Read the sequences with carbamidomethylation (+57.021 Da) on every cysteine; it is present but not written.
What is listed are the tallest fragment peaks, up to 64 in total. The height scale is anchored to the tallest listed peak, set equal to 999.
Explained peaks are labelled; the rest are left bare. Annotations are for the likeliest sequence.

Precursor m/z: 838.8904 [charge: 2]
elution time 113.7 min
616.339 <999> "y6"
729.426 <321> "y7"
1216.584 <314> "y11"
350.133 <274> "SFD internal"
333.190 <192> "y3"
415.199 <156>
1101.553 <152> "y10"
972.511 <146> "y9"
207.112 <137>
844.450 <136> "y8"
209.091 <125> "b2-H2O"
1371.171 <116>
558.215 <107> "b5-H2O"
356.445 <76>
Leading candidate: EPSFDEQDLPSVSAR (confidence 0.99)
Modified residues: none
Elemental formula: C71H109N19O28
Calculated monoisotopic mass: 1675.7689 Da
Error: -1.6 ppm
Matched intensity: 85%
Bonds covered: 7 of 14
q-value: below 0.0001
Protein's organism: Pseudomonas aeruginosa
Measured neutral mass: 1675.766 Da
Order taken from the database: E1-F4, P10-V12, S13-R15

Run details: This sample is of Pseudomonas aeruginosa PAO1 origin. Sample details: material: cells; medium: M9 minimal medium; time: 16 h (mid-log phase). The peptides result from digestion with trypsin. Acquisition was done on Q Exactive.